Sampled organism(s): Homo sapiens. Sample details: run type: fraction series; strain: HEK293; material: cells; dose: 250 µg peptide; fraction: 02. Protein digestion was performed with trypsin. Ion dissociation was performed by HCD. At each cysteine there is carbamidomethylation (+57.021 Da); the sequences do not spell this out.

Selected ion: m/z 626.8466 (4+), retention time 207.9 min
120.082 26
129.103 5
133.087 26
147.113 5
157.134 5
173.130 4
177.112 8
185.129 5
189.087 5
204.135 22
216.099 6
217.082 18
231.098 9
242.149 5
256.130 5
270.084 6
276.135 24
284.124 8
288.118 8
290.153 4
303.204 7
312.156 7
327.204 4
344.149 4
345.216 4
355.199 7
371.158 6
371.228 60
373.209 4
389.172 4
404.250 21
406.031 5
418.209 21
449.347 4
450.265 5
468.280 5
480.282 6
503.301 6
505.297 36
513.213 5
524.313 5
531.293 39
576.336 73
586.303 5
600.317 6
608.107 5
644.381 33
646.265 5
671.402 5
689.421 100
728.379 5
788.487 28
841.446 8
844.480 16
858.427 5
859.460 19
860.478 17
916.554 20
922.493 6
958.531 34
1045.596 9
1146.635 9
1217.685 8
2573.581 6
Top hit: AAFQIISQVISEATEQVLATTVGK
Confidence in the match: 99%
Other contenders: -
Modifications: none; Calculated mass: 2503.3534 Da; Matched intensity: 72%; Bond coverage: 18 of 23; Protein match: A-kinase anchor protein 1, mitochondrial (AKAP1, Q92667); Taxon: Homo sapiens; Neutral mass: 2503.357 Da
Ion assignments: y1 = 147.113; y2 = 204.135; y3 = 303.204; y4 = 404.250; y5 = 505.297; y6 = 576.336; y7 = 689.421; y7²⁺ = 345.216; y8 = 788.487; y9 = 916.554; y10 = 1045.596; y11 = 1146.635; y12 = 1217.685; b3 = 290.153; b4 = 418.209; b5 = 531.293; b6 = 644.381; b8 = 859.460; b9 = 958.531; y1-H2O = 129.103; y7-H2O = 671.402; y9-NH3²⁺ = 450.265; y18-NH3²⁺ = 922.493; b8-H2O = 841.446; a5 = 503.301; int LA-CO = 157.134; int LA = 185.129; int SE-CO = 189.087; int SQ = 216.099; int SE = 217.082; int TE = 231.098; int QI = 242.149; int FQ = 276.135; int SEA = 288.118; int ATTV = 373.209; imm(F) = 120.082